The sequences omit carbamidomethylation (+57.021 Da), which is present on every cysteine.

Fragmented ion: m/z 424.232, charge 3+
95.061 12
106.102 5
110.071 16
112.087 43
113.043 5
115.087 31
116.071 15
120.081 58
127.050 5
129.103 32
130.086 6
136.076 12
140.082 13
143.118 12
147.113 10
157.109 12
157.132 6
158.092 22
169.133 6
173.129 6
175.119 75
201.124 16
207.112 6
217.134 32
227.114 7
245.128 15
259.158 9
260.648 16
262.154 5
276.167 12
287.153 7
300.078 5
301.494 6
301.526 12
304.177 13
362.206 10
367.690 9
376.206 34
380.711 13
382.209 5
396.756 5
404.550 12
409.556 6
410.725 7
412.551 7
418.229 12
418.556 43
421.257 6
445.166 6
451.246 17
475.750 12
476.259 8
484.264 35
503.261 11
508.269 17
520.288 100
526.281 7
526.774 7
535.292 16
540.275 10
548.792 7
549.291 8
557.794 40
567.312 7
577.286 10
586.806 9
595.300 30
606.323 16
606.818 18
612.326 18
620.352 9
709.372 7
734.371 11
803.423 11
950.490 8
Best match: RFFGSRPFTR (prob. 0.99)
Modified residues: none | Monoisotopic mass: 1269.6731 Da | Explained intensity: 62% | Backbone bonds with an ion: 8 of 9 | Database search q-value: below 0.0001 | Neutral mass: 1269.674 Da
Peak labels: 520.29 [y_4]; 175.12 [y_1]; 120.08 [Imm-F]; 418.56 [precursor-NH3³⁺]; 112.09 [Imm-R-NH3]; 557.79 [y_9²⁺]; 484.26 [y_8²⁺]; 376.21 [b_6²⁺]; 217.13 [PF-CO internal]; 595.30 [b_5]; 158.09 [y_1-NH3]; 508.27 [b_4]; 451.25 [b_3]; 260.65 [y_4²⁺]; 245.13 [PF internal]; 304.18 [b_2]; 276.17 [y_2]; 418.23 [precursor-H2O³⁺]; 475.75 [y_8-NH3²⁺]; 157.11 [y_1-H2O]; 803.42 [y_7-NH3]; 503.26 [y_4-NH3]; 734.37 [b_6-NH3]; 540.28 [b_9-NH3²⁺]; 577.29 [b_5-H2O]; 367.69 [b_6-NH3²⁺]; 950.49 [y_8-NH3]; 549.29 [b_9²⁺ M+1]; 548.79 [b_9²⁺]; 410.73 [y_7²⁺]; 287.15 [b_2-NH3]; 382.21 [y_6²⁺]

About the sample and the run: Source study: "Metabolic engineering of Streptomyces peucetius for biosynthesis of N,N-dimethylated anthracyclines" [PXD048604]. In terms of species, the sample is from Streptomyces peucetius subsp. caesius. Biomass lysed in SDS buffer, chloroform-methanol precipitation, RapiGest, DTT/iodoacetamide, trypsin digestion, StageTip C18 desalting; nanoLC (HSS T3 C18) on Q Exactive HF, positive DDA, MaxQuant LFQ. Cleaved with trypsin. The instrument was Q Exactive HF, and the fragmentation method was HCD.